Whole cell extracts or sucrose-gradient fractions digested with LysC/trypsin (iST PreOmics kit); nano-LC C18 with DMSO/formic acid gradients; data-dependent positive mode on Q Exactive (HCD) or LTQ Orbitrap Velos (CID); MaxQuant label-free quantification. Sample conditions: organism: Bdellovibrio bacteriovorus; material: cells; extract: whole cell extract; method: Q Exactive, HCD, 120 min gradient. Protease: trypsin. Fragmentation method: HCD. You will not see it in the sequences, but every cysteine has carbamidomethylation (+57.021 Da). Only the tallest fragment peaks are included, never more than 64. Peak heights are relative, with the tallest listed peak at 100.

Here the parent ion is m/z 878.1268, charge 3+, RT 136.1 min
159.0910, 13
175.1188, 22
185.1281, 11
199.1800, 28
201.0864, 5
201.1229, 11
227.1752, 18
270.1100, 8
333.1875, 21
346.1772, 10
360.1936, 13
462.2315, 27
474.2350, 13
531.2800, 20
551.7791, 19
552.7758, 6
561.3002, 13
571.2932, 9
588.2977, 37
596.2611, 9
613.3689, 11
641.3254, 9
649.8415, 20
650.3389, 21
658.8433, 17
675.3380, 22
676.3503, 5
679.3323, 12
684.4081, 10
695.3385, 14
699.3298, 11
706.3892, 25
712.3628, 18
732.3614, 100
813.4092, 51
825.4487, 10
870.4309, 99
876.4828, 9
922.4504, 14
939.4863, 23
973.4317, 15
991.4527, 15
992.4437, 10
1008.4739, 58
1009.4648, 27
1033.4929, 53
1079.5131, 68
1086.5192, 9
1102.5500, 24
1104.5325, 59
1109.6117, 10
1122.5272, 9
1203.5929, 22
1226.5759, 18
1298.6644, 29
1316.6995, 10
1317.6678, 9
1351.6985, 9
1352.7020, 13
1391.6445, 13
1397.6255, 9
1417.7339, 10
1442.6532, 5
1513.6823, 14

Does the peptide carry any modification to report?
No modifications to list.

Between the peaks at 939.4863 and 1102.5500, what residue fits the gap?
Here the gap is 163.0637, a match for tyrosine (Y) with its residue mass of 163.0633.

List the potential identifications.
LAANQDVLNYLTLVAYGPQGPSEAK
Confidence: 99%

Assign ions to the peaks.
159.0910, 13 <?>
175.1188, 22 <?>
185.1281, 11 <b2>
199.1800, 28 <?>
201.0864, 5 <int EA>
201.1229, 11 <y2-NH3>
227.1752, 18 <?>
270.1100, 8 <?>
333.1875, 21 <?>
346.1772, 10 <?>
360.1936, 13 <?>
462.2315, 27 <?>
474.2350, 13 <?>
531.2800, 20 <y5>
551.7791, 19 <?>
552.7758, 6 <y11²⁺>
561.3002, 13 <?>
571.2932, 9 <?>
588.2977, 37 <y6>
596.2611, 9 <b6-NH3>
613.3689, 11 <?>
641.3254, 9 <?>
649.8415, 20 <y13-H2O²⁺>
650.3389, 21 <y13-NH3²⁺>
658.8433, 17 <y13²⁺>
675.3380, 22 <?>
676.3503, 5 <?>
679.3323, 12 <?>
684.4081, 10 <?>
695.3385, 14 <b7-NH3>
699.3298, 11 <y7-NH3>
706.3892, 25 <?>
712.3628, 18 <b7>
732.3614, 100 <?>
813.4092, 51 <y8>
825.4487, 10 <b8>
870.4309, 99 <y9>
876.4828, 9 <?>
922.4504, 14 <?>
939.4863, 23 <b9>
973.4317, 15 <?>
991.4527, 15 <?>
992.4437, 10 <?>
1008.4739, 58 <?>
1009.4648, 27 <?>
1033.4929, 53 <y10>
1079.5131, 68 <?>
1086.5192, 9 <y11-H2O>
1102.5500, 24 <b10>
1104.5325, 59 <y11>
1109.6117, 10 <?>
1122.5272, 9 <?>
1203.5929, 22 <y12>
1226.5759, 18 <?>
1298.6644, 29 <b12-H2O>
1316.6995, 10 <?>
1317.6678, 9 <?>
1351.6985, 9 <?>
1352.7020, 13 <?>
1391.6445, 13 <?>
1397.6255, 9 <?>
1417.7339, 10 <y14>
1442.6532, 5 <?>
1513.6823, 14 <?>

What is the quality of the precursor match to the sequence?
Against the calculated m/z of 878.1254, the error is +1.6 ppm.